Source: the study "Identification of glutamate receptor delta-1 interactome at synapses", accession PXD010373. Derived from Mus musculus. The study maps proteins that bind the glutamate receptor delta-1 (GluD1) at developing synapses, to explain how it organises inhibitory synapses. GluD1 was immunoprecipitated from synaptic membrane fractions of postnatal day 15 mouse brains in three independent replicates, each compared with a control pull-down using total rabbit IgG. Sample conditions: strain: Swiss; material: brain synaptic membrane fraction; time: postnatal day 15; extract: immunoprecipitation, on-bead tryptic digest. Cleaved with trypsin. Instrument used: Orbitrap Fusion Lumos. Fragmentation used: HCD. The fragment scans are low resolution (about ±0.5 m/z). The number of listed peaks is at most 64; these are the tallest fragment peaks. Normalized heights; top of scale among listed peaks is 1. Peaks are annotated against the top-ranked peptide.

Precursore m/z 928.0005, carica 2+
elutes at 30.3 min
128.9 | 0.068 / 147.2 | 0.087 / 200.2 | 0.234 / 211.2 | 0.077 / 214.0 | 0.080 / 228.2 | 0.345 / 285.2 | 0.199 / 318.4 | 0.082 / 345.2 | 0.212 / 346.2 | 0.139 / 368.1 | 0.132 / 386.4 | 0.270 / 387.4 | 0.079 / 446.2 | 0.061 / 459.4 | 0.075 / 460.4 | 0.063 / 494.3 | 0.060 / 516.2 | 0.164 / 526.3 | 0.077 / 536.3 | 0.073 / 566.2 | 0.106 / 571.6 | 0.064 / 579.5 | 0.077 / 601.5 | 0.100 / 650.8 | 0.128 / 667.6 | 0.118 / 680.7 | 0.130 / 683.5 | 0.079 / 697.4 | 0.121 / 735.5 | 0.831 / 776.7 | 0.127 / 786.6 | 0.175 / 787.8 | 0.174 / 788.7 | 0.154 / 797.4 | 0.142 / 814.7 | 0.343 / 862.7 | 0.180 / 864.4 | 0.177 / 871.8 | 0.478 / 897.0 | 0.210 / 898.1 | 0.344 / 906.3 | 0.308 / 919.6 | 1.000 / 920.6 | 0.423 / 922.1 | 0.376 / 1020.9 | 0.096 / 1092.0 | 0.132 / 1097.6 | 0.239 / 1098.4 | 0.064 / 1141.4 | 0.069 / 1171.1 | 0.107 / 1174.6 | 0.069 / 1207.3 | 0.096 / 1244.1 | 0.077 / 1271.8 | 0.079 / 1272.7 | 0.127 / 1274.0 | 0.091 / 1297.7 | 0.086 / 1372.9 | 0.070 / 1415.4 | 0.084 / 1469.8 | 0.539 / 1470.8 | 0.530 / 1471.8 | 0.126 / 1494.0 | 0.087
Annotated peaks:
mz,ion
147.2,y1
345.2,y3
446.2,y4
1097.6,y10
1271.8,y12
1372.9,y13
1469.8,y14
735.5,y14 2+
814.7,y16 2+
228.2,b2
285.2,b3
386.4,b4
211.2,b2-NH3
368.1,b4-H2O
200.2,a2
387.4,b4 iso1
1098.4,y10 iso1
1470.8,y14 iso1
Ranking:
1) NLGTPTSSTPRPSITPTK (0.99)
Elemental formula: C79H135N23O28; Calculated monoisotopic mass: 1853.9847 Da; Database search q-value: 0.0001; Order not fixed by the main ion series: N1-L2, T9-I14, P16-T17